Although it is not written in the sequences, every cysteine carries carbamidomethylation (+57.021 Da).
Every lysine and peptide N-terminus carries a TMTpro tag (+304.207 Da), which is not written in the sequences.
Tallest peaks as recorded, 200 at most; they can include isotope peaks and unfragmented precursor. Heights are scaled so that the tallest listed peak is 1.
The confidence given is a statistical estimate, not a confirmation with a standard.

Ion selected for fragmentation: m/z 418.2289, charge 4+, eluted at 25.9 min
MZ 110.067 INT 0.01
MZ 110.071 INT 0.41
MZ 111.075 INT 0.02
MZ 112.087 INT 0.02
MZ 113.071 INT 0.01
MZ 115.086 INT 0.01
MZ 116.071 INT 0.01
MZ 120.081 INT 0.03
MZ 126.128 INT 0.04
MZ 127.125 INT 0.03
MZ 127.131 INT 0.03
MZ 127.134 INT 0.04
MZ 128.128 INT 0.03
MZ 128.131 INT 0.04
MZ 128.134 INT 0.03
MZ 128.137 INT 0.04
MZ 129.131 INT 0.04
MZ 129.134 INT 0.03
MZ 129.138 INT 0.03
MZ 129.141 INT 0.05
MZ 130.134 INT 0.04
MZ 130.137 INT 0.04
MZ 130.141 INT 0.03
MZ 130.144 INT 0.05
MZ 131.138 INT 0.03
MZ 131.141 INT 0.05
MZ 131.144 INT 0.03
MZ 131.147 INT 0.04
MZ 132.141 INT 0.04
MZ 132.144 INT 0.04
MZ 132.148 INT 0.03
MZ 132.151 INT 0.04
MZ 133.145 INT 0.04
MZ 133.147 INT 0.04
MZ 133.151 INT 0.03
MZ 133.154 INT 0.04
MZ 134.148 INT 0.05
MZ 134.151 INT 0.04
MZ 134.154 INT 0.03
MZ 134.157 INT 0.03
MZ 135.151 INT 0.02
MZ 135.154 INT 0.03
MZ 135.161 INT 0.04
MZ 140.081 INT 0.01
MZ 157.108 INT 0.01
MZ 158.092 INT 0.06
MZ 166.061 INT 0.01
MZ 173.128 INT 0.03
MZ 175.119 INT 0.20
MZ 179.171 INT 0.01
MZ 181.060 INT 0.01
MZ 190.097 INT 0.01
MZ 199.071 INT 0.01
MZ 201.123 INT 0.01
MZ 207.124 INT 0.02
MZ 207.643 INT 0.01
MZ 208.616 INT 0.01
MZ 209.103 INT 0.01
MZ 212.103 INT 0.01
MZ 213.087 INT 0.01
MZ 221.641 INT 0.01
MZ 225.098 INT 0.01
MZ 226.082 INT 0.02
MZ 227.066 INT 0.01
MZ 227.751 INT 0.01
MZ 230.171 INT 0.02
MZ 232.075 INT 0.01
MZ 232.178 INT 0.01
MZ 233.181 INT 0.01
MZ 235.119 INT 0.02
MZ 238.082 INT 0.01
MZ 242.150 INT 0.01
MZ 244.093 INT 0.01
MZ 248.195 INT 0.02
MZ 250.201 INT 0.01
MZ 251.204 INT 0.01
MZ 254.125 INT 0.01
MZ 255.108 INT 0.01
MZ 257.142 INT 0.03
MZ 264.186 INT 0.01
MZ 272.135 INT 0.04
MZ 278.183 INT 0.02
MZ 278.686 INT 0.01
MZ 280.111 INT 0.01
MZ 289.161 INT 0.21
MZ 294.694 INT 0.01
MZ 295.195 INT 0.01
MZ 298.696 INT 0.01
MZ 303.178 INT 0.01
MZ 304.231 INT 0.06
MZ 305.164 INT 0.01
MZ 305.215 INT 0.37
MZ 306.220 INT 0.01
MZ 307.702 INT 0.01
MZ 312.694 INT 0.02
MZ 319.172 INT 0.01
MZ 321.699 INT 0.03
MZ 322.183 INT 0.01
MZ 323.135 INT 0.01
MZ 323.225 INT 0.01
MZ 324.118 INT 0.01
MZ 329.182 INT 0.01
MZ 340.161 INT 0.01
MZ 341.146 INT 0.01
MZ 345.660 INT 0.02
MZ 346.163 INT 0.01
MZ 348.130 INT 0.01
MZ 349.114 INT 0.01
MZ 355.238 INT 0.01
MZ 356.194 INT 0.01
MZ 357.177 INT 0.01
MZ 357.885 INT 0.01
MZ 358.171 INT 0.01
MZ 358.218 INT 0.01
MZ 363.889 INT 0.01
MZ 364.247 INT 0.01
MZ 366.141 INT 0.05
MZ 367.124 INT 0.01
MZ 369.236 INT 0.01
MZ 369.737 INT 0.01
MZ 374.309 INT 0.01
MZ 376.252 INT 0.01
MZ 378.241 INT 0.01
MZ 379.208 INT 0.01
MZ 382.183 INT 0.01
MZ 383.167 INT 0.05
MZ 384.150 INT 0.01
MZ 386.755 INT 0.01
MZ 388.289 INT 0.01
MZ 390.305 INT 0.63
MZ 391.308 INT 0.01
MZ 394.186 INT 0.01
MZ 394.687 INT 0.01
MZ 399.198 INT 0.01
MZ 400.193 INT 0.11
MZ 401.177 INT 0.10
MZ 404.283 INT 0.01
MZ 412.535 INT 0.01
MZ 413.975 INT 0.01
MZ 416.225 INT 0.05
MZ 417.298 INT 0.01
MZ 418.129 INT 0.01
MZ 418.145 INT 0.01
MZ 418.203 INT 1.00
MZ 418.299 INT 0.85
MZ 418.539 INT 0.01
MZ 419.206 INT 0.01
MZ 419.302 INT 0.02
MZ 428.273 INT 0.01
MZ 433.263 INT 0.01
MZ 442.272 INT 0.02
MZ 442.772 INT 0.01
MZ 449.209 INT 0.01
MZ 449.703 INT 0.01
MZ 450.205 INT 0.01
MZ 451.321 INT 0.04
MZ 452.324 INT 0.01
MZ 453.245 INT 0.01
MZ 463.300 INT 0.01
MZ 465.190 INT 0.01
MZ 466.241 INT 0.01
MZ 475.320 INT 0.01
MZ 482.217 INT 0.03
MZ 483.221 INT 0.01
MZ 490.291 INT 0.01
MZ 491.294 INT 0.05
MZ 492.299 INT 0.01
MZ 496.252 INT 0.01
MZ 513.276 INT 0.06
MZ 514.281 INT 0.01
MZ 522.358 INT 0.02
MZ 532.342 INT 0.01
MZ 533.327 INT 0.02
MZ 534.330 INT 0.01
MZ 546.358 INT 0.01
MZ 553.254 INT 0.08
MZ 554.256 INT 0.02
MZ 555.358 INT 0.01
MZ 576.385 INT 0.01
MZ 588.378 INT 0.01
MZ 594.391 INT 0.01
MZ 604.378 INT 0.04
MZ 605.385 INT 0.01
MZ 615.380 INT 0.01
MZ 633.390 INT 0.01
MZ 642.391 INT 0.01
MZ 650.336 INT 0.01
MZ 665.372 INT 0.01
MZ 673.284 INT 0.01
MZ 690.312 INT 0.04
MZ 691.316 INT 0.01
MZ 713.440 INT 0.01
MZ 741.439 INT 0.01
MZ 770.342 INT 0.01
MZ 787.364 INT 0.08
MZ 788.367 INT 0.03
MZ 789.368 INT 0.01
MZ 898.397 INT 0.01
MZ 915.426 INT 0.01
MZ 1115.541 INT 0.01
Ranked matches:
  LHSLQPHACFR: almost certain, 99%
Modifications: only the fixed ones
Formula: C68[13C]7H117N21[15N]2O18S
Precursor mass error: +1.3 ppm
Share of listed intensity explained: 52%
Cleavages seen: 9 of 10
Protein's organism: Homo sapiens
Identified fragments: 110.071 immonium H, 111.075 immonium H isotope, 112.087 immonium R-NH3, 120.081 immonium F, 126.128 reporter ion, 127.125 reporter ion, 127.131 reporter ion, 127.134 reporter ion, 128.128 reporter ion, 128.131 reporter ion, 128.134 reporter ion, 128.137 reporter ion, 129.131 reporter ion, 129.134 reporter ion, 129.138 reporter ion, 129.141 reporter ion, 130.134 reporter ion, 130.137 reporter ion, 130.141 reporter ion, 130.144 reporter ion, 131.138 reporter ion, 131.141 reporter ion, 131.144 reporter ion, 131.147 reporter ion, 132.141 reporter ion, 132.144 reporter ion, 132.148 reporter ion, 132.151 reporter ion, 133.145 reporter ion, 133.147 reporter ion, 133.151 reporter ion, 133.154 reporter ion, 134.148 reporter ion, 134.151 reporter ion, 134.154 reporter ion, 134.157 reporter ion, 135.151 reporter ion, 135.154 reporter ion, 135.161 reporter ion, 157.108 y1-H2O, 158.092 y1-NH3, 173.128 SL-CO internal, 175.119 y1, 201.123 SL internal, 207.124 PH-CO internal, 209.103 HA internal, 225.098 HS internal, 232.075 AC internal, 235.119 PH internal, 242.150 LQ internal, 278.183 b2²⁺, 278.686 b2²⁺ isotope, 305.164 y2-NH3, 305.215 whole tag, 306.220 whole tag isotope, 312.694 b3-H2O²⁺, 321.699 b3²⁺, 322.183 y2, 329.182 SLQ internal, 345.660 y5²⁺, 346.163 y5²⁺ isotope, 369.236 b4-H2O²⁺, 369.737 b4-H2O²⁺ isotope, 378.241 b4²⁺, 390.305 a1, 391.308 a1 isotope, 394.186 y6²⁺, 394.687 y6²⁺ isotope, 413.975 prec-NH3⁴⁺, 433.263 b5-H2O²⁺, 442.272 b5²⁺, 442.772 b5²⁺ isotope, 449.703 y7-NH3²⁺, 450.205 y7-NH3²⁺ isotope, 465.190 y3-NH3, 466.241 HSLQ internal, 482.217 y3, 483.221 y3 isotope, 553.254 y4, 554.256 y4 isotope, 555.358 b2, 642.391 b3, 673.284 y5-NH3, 690.312 y5, 691.316 y5 isotope, 770.342 y6-NH3, 787.364 y6, 788.367 y6 isotope, 789.368 y6 2nd isotope, 898.397 y7-NH3, 915.426 y7, 1115.541 y9

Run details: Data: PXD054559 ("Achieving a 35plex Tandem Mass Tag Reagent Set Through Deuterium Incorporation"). Sample: Homo sapiens. Experimental condition: material: cells. Protein cleavage by trypsin. How were the ions fragmented? By HCD.